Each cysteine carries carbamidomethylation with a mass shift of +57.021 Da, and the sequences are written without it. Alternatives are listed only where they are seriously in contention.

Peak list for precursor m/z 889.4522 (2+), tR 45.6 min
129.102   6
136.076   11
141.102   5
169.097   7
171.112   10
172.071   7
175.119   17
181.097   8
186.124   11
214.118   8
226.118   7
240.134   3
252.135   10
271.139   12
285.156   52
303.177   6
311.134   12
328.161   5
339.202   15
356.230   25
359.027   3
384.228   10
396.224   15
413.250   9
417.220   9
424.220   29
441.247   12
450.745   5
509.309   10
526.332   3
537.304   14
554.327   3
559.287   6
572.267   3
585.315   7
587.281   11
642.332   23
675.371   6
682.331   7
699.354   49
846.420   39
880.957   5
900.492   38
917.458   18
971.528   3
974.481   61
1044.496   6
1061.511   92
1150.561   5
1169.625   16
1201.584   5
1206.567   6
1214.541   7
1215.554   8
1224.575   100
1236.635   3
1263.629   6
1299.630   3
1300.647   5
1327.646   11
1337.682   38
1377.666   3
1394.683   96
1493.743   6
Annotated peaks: 175.12 (y1 +R) | 303.18 (y2 +Q) | 417.22 (y3 +N) | 642.33 (y5 +PQ) | 699.35 (y6 +G) | 846.42 (y7 +F) | 917.46 (y8 +A) | 974.48 (y9 +G) | 1061.51 (y10 +S) | 1224.58 (y11 +Y) | 1394.68 (y13 +GL) | 1493.74 (y14 +V) | 171.11 (b2 +IG) | 285.16 (b3 +N) | 384.23 (b4 +V) | 441.25 (b5 +G) | 554.33 (b6 +L) | 682.33 (y6-NH3) | 1044.50 (y10-NH3) | 1206.57 (y11-H2O) | 1377.67 (y13-NH3) | 424.22 (b5-NH3) | 537.30 (b6-NH3) | 356.23 (a4) | 413.25 (a5) | 526.33 (a6) | 172.07 (int(GN)) | 186.12 (int(NV-CO)) | 214.12 (int(NV)) | 226.12 (int(PQ)) | 271.14 (int(GNV)) | 328.16 (int(GNVG)) | 136.08 (Y immonium)
Matches:
1. IGNVGLYSGAFGPQNQR	0.99
Mods: none
Chemical formula: C78H120N24O24
Precursor mass error: -0.5 ppm
Bond coverage: 14 of 16
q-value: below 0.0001
Species: Frankia alni
Residues whose order the peaks leave open: I1-G2, P13-Q14

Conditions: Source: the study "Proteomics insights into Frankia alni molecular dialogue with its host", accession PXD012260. The sample was prepared from Frankia alni ACN14a. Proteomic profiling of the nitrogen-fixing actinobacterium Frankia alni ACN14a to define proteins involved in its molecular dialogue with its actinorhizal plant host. Conditions of this sample: strain: ACN14a. enzyme=trypsin. What were the spectra measured on? Q Exactive.